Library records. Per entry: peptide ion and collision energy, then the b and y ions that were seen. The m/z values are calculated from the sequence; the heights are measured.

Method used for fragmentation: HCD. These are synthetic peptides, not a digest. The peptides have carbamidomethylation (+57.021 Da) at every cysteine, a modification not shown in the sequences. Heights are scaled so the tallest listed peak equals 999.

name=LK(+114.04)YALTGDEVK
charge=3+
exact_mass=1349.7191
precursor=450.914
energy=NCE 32
{648.320, 999} "y6",{547.272, 949} "y5",{590.330, 529} "b4",{246.181, 410} "y2",{147.113, 270} "y1",{490.251, 200} "y4"
{703.414, 190} "b5",{519.293, 140} "b3",{761.404, 140} "y7",{375.224, 110} "y3",{356.229, 100} "b2",{324.664, 60} "y6++"
{619.325, 40} "y10++",{295.668, 30} "b4++",{832.441, 30} "y8",{804.461, 20} "b6",{995.504, 20} "y9",{260.150, 10} "b3++"
{402.734, 10} "b6++"

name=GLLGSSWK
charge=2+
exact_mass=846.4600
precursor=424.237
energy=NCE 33
{564.278, 999} "y5",{677.362, 759} "y6",{171.113, 370} "b2",{333.192, 260} "y2",{507.256, 170} "y4",{147.113, 130} "y1"
{420.224, 130} "y3",{339.184, 40} "y6++",{284.197, 20} "b3"

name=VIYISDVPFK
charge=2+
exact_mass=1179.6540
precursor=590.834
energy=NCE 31
{391.234, 999} "y3",{968.509, 979} "y8",{692.361, 609} "y6",{213.160, 500} "b2",{805.445, 360} "y7",{490.302, 250} "y4"
{376.223, 160} "b3",{605.329, 70} "y5",{147.113, 60} "y1",{1081.593, 50} "y9",{294.181, 40} "y2",{576.339, 20} "b5"
{489.307, 10} "b4",{691.366, 10} "b6"

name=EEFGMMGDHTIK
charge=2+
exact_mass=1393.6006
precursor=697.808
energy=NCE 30
{801.392, 999} "y7",{989.454, 939} "y9",{670.352, 809} "y6",{259.092, 709} "b2",{1136.523, 619} "y10",{568.765, 609} "y10++"
{932.433, 360} "y8",{498.303, 290} "y4",{495.231, 240} "y9++",{147.113, 220} "y1",{361.245, 140} "y3",{260.197, 120} "y2"
{466.720, 90} "y8++",{463.182, 80} "b4",{613.330, 80} "y5",{401.200, 70} "y7++",{594.223, 60} "b5",{1135.418, 60} "b10"
{406.161, 50} "b3",{633.286, 30} "y11++",{1034.371, 20} "b9",{1248.502, 20} "b11"

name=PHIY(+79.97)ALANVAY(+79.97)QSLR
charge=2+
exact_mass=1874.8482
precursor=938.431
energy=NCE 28
{235.119, 999} "b2",{1101.509, 460} "y9",{817.360, 410} "y6",{1030.472, 380} "y8",{1528.660, 350} "y12",{775.354, 320} "b6"
{1214.593, 270} "y10",{1285.630, 270} "y11",{591.233, 240} "b4",{662.270, 240} "b5",{1641.744, 240} "y13",{916.429, 230} "y7"
{846.391, 220} "b7",{348.203, 210} "b3",{503.294, 190} "y4",{746.323, 190} "y5",{175.119, 180} "y1",{1059.502, 170} "b9"
{960.434, 70} "b8",{375.235, 50} "y3",{1130.539, 50} "b10"

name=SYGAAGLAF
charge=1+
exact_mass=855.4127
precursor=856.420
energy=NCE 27
{620.304, 999} "b7",{691.341, 612} "b8",{507.220, 550} "b6",{237.123, 428} "y2",{379.161, 408} "b4",{450.198, 408} "b5"
{308.124, 387} "b3",{251.103, 163} "b2",{478.266, 143} "y5",{166.086, 102} "y1",{407.229, 102} "y4"

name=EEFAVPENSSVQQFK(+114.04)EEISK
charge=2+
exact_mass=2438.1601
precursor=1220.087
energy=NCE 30
{932.458, 999} "y15++",{477.198, 519} "b4",{1863.908, 480} "y15",{406.161, 300} "b3",{259.092, 160} "b2",{576.266, 140} "b5"
{981.992, 140} "y16++",{1250.638, 130} "y9",{847.452, 120} "y6",{994.520, 120} "y7",{1122.579, 90} "y8",{234.145, 80} "y2"
{605.314, 70} "y5",{476.271, 60} "y4",{1436.738, 60} "y11",{1637.813, 50} "y13",{347.229, 40} "y3",{819.410, 40} "y13++"
{1349.706, 40} "y10",{1523.770, 40} "y12",{1962.977, 20} "y16",{762.389, 10} "y12++",{1091.045, 10} "y18++",{1766.856, 10} "y14"

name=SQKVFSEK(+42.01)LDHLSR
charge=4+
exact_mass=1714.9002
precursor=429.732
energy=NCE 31
{455.759, 999} "y7++",{627.321, 989} "y5",{512.294, 979} "y4",{563.796, 949} "y9++",{740.405, 839} "y6",{375.235, 599} "y3"
{637.330, 589} "y10++",{262.151, 519} "y2",{443.261, 450} "b4",{256.651, 410} "y4++",{216.098, 340} "b2",{520.280, 330} "y8++"
{370.706, 320} "y6++",{910.510, 280} "y7",{686.865, 250} "y11++",{314.164, 220} "y5++",{175.119, 200} "y1",{344.193, 140} "b3"
{1126.585, 130} "y9",{500.944, 120} "y12+++",{1039.553, 90} "y8",{590.330, 80} "b5",{304.175, 20} "y7+++",{376.200, 20} "y9+++"

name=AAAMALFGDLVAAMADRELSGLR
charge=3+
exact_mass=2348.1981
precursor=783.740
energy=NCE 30
{910.970, 999} "y17++",{837.436, 679} "y16++",{967.512, 679} "y18++",{1003.030, 629} "y19++",{214.119, 260} "b3",{751.411, 220} "y14++"
{1068.551, 170} "y20++",{143.081, 120} "b2",{345.159, 120} "b4",{838.418, 110} "b17++",{416.196, 100} "b5",{808.925, 90} "y15++"
{1104.069, 90} "y21++",{645.335, 60} "y12++",{830.484, 60} "y7",{415.746, 50} "y7++",{529.280, 50} "b6",{694.869, 50} "y13++"
{175.119, 40} "y1",{609.817, 30} "y11++",{674.383, 20} "y6"

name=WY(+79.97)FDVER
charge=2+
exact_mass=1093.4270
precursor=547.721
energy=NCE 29
{665.325, 999} "y5",{908.355, 899} "y6",{403.230, 330} "y3",{518.257, 280} "y4",{430.116, 260} "b2",{175.119, 230} "y1"
{304.162, 190} "y2",{692.212, 50} "b4",{577.185, 20} "b3",{920.323, 10} "b6"

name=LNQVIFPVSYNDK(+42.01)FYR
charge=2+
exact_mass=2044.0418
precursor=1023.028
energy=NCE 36
{1330.643, 999} "y10",{356.193, 799} "b3",{228.134, 519} "b2",{655.356, 519} "y4",{1477.711, 430} "y11",{455.261, 280} "b4"
{1134.521, 200} "y8",{175.119, 190} "y1",{1590.795, 180} "y12",{1047.489, 90} "y7",{1233.590, 90} "y9",{338.182, 80} "y2"
{485.251, 50} "y3",{770.383, 30} "y5",{884.426, 30} "y6"

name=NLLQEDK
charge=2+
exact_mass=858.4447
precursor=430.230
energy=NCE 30
{632.325, 999} "y5",{519.241, 320} "y4",{228.134, 210} "b2",{262.140, 210} "y2",{391.182, 210} "y3",{147.113, 150} "y1"
{341.218, 90} "b3",{745.409, 80} "y6"

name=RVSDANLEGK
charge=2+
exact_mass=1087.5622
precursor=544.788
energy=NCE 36
{643.316, 999} "b6",{204.134, 799} "y2",{885.442, 619} "b8",{458.236, 549} "b4",{756.400, 430} "b7",{147.113, 230} "y1"
{942.464, 220} "b9",{529.273, 190} "b5",{333.177, 140} "y3",{631.341, 80} "y6",{446.261, 50} "y4",{378.704, 40} "b7++"
{256.177, 30} "b2",{833.400, 30} "y8",{932.468, 20} "y9",{322.162, 10} "b6++",{343.209, 10} "b3"

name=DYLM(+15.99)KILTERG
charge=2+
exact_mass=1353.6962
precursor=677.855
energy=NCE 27
{688.399, 999} "y6",{575.315, 969} "y5",{279.098, 726} "b2",{816.494, 696} "y7",{392.182, 666} "b3",{538.810, 605} "y9++"
{620.342, 605} "y10++",{482.268, 484} "y8++",{462.231, 424} "y4",{963.529, 303} "y8",{539.217, 242} "b4",{361.183, 151} "y3"
{640.339, 151} "b10++",{1076.613, 151} "y9",{232.140, 121} "y2",{667.312, 91} "b5"